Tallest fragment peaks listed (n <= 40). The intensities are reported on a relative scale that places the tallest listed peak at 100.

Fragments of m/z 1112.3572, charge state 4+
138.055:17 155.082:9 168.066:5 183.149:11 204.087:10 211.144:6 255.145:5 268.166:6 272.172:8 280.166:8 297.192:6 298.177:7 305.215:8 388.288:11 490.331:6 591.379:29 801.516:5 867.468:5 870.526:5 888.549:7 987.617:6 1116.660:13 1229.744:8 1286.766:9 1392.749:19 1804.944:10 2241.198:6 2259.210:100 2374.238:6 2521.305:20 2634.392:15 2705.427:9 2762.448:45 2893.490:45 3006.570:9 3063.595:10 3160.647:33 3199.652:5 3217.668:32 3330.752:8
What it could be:
1. TGK(tmtpro)PLSVELGPGIMGAIFDGIQRPLSDISSQTQSIYIPR (very strong, 99%)
Elemental formula: C192[13C]7H326N50[15N]2O60S
Explained intensity: 90%
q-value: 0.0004
Precursor neutral mass: 4445.400 Da
Peak labels:
| m/z | ion |
|---|---|
| 2259.210 | y20 |
| 2893.490 | y26 |
| 2762.448 | y25 |
| 3160.647 | y29 |
| 3217.668 | y30 |
| 591.379 | b3 |
| 2521.305 | y22 |
| 1392.749 | y12 |
| 2634.392 | y23 |
| 1116.660 | b8 |
| 183.149 | int. PL-CO |
| 1804.944 | y16 |
| 3063.595 | y28 |
| 1286.766 | b10 |
| 3006.570 | y27 |
| 155.082 | int. GP |
| 2705.427 | y24 |
| 3330.752 | y31 |
| 272.172 | y2 |
| 1229.744 | b9 |
| 280.166 | int. PLS-H2O |
| 305.215 | intact tag |
| 298.177 | int. PLS |
| 888.549 | b6 |
| 2374.238 | y21 |
| 211.144 | int. PL |
| 2241.198 | y20-H2O |
| 490.331 | int. GK(tmtpro) |
| 987.617 | b7 |
| 268.166 | int. LGP |
| 801.516 | b5 |
| 3199.652 | y30-H2O |
| 255.145 | y2-NH3 |

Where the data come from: Derived from Rattus norvegicus. Recorded for this sample: material: hippocampus; time: young adult (8 weeks old at start); tmt mix: ethanol gavage and water gavage rats; fraction: 20. Peptides were generated by digestion with trypsin. Spectra were acquired on Q Exactive HF.